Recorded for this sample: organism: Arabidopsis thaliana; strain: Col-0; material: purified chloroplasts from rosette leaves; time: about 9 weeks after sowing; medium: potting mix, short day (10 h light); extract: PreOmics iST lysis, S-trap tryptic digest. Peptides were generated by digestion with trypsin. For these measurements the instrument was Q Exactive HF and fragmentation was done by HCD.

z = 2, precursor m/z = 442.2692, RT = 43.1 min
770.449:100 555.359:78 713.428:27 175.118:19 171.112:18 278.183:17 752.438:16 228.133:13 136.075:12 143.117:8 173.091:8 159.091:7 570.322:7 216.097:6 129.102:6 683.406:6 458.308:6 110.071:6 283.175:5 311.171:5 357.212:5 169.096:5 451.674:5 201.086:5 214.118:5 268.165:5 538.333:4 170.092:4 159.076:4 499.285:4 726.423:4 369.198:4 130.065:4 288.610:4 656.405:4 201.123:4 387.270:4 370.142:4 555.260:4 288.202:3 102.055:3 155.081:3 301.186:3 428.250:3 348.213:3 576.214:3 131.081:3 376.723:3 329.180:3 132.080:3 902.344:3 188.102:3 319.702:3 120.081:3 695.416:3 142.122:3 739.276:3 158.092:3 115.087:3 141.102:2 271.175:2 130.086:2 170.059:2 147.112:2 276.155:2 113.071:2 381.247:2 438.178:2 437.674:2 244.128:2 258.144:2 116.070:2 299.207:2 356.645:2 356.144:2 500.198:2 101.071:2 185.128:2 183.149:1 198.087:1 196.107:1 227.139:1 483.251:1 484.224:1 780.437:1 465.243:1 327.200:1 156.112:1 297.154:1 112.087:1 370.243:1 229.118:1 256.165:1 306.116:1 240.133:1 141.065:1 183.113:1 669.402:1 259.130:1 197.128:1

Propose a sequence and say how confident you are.
IGGTPAVLR (very likely, 90%)

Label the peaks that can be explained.
ion	m/z
y1	175.118
y2	288.202
y3	387.270
y4	458.308
y5	555.359
y5(2+)	278.183
y6	656.405
y7	713.428
y8	770.449
b2	171.112
b3	228.133
b4	329.180
y1-17	158.092
y2-17	271.175
y3-17	370.243
y5-17	538.333
y6-18(2+)	319.702
y7-18	695.416
y7-18(2+)	348.213
y8-18	752.438
y8-18(2+)	376.723
b4-18	311.171
a2	143.117
a4	301.186
internal-GT-28	131.081
internal-GT-18	141.065
internal-PA-28	141.102
internal-GT	159.076
internal-PA	169.096
internal-GGT-18	198.087
internal-GGT	216.097
internal-PAV	268.165
internal-PAVL	381.247
immonium R-17	112.087

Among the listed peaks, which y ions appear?
y1, y2, y3, y4, y5, y6, y7 and y8.

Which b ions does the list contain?
b2, b3 and b4.